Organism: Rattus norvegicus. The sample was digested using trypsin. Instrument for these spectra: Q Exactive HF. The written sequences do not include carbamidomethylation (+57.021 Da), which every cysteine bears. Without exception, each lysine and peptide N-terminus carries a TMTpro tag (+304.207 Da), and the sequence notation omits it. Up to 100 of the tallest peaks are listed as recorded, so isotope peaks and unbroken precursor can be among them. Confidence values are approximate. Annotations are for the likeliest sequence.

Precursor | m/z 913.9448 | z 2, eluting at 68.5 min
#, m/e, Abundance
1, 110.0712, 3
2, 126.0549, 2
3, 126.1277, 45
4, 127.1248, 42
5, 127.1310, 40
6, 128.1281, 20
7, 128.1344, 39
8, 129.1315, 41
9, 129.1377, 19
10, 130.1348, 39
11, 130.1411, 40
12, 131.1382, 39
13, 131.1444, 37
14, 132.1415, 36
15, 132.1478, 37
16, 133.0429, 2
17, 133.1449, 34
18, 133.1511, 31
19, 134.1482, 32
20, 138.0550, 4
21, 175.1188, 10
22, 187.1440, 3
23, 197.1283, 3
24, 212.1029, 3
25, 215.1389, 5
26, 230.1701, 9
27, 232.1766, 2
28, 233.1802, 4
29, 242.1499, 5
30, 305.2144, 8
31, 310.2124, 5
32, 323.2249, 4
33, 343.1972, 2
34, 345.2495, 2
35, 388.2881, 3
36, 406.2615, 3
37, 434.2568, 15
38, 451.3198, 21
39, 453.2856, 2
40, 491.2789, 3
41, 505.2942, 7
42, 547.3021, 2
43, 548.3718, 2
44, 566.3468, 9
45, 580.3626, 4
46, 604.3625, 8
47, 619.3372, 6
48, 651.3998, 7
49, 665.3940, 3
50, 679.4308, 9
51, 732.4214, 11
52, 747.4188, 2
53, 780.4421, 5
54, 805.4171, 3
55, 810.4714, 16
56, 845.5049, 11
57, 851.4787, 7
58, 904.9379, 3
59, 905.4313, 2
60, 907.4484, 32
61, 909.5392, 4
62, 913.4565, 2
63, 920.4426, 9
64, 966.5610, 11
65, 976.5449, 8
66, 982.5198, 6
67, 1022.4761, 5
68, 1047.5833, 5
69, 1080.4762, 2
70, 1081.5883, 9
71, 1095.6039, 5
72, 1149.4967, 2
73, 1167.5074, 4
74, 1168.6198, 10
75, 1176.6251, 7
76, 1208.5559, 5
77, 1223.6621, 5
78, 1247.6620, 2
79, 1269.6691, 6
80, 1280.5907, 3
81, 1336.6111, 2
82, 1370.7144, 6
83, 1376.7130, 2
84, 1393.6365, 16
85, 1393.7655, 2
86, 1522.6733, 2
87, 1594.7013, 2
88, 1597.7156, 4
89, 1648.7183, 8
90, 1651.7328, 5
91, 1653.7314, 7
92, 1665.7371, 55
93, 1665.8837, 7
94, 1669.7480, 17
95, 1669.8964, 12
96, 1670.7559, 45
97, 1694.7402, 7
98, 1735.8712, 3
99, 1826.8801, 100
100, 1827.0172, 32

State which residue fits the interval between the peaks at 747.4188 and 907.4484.
Gap 160.0296: cysteine (C) with carbamidomethylation, residue mass 160.0306.

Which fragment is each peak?
126.1277 (tag reporter) | 127.1248 (tag reporter) | 127.1310 (tag reporter) | 128.1281 (tag reporter) | 128.1344 (tag reporter) | 129.1315 (tag reporter) | 129.1377 (tag reporter) | 130.1348 (tag reporter) | 130.1411 (tag reporter) | 131.1382 (tag reporter) | 131.1444 (tag reporter) | 132.1415 (tag reporter) | 132.1478 (tag reporter) | 133.0429 (imm(C(cam))) | 133.1449 (tag reporter) | 133.1511 (tag reporter) | 134.1482 (tag reporter) | 175.1188 (y1) | 305.2144 (intact tag) | 406.2615 (a1) | 434.2568 (b1) | 491.2789 (b2) | 547.3021 (y4) | 619.3372 (b3) | 747.4188 (y6) | 805.4171 (b4) | 904.9379 (precursor-18^2) | 907.4484 (y7) | 920.4426 (b5) | 1022.4761 (y8) | 1080.4762 (b6) | 1149.4967 (b7-18) | 1167.5074 (b7) | 1208.5559 (y9) | 1280.5907 (b8) | 1336.6111 (y10) | 1393.6365 (y11) | 1826.8801 (precursor)

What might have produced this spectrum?
EGQWDCSICLVR (firm, 99%)
Looks chimeric with: EAVQLMAEAEK (2+), giving 451.3198 (y1) | 505.2942 (b2) | 580.3626 (y2) | 604.3625 (b3) | 651.3998 (y3) | 732.4214 (b4) | 780.4421 (y4) | 845.5049 (b5) | 851.4787 (y5) | 976.5449 (b6) | 982.5198 (y6) | 1047.5833 (b7) | 1095.6039 (y7) | 1176.6251 (b8) | 1223.6621 (y8) | 1247.6620 (b9) | 1376.7130 (b10) | 1393.7655 (y10)